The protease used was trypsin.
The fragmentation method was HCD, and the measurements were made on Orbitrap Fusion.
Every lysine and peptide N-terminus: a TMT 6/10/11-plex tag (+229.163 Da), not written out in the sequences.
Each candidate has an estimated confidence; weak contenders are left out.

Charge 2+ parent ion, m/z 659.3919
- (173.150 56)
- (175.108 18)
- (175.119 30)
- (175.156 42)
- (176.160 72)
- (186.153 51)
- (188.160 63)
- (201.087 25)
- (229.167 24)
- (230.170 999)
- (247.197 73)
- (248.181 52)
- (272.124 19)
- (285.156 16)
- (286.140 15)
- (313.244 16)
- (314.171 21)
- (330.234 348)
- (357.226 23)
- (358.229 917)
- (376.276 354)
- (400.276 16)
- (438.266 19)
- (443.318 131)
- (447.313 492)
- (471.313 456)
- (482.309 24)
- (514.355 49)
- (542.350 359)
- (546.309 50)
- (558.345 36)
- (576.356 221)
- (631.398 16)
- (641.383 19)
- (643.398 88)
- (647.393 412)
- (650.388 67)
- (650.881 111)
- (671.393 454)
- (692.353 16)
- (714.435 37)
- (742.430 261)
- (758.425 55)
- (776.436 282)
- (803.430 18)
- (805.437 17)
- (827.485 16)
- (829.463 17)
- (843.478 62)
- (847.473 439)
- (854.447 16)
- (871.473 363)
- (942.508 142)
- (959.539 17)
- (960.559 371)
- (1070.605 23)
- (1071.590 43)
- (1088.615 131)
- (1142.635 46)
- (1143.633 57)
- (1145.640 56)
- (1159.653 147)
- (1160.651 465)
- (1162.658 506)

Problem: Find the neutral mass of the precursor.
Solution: 1316.769 Da, the result of (m/z minus 1.00728) times 2.

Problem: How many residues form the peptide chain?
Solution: A total of 8 residues.

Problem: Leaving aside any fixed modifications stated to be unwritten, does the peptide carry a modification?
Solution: Nope.

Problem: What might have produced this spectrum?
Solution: QLAEAEAK
Certainty: 0.99

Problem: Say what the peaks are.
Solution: {"whole tag": 230.170, "b1+": 358.229, "y2+": 447.313, "b2+": 471.313, "b4+": 671.393, "y6+": 847.473, "y4+": 647.393, "y7+": 960.559, "b6+": 871.473, "b3+": 542.350, "y1+": 376.276, "a1+": 330.234, "y5+": 776.436, "b5+": 742.430, "y3+": 576.356, "b7+": 942.508, "a2+": 443.318, "precursor-NH3++": 650.881, "a4+": 643.398, "precursor-H2O++": 650.388, "a6+": 843.478, "y5-H2O+": 758.425, "a3+": 514.355, "a5+": 714.435, "y3-H2O+": 558.345, "int. AE": 201.087, "int. LAE": 314.171, "int. AEA": 272.124, "y6-H2O+": 829.463, "b6-NH3+": 854.447}

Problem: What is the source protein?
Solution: Limpet, isoform K (Lmpt, Q7KUQ6), residues 122 to 129.